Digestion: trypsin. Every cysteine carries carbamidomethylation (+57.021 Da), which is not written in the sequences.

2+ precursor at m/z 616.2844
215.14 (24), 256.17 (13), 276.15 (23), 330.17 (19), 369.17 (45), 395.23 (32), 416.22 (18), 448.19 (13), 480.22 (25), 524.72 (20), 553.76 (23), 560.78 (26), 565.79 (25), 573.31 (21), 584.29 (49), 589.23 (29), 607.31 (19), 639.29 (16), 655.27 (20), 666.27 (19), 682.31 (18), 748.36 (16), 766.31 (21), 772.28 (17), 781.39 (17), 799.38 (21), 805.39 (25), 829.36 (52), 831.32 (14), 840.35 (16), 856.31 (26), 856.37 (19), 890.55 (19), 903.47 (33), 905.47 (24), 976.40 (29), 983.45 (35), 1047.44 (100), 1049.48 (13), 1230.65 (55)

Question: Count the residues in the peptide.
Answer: 10 residues long.

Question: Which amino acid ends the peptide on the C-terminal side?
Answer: Lysine, K.

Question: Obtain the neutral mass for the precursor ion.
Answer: 1230.554 Da. Working: subtract the proton mass 1.00728 from the m/z, then multiply by 2.

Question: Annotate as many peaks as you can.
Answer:
b3 256.17
y2 276.15
precursor-CH4SO²⁺ 584.29
y5 682.31
y6 829.36
y7 976.40
y8-CH4SO 983.45
y8 1047.44

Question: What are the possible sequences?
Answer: {"ALAM[+15.9949]FNYEEK": 0.99}

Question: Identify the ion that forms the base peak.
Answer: At m/z 1047.44: y8, corresponding to the last 8 residues (AMFNYEEK), charge 1+.

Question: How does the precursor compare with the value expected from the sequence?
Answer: The calculated m/z comes out at 616.2868, for an error of -3.9 ppm.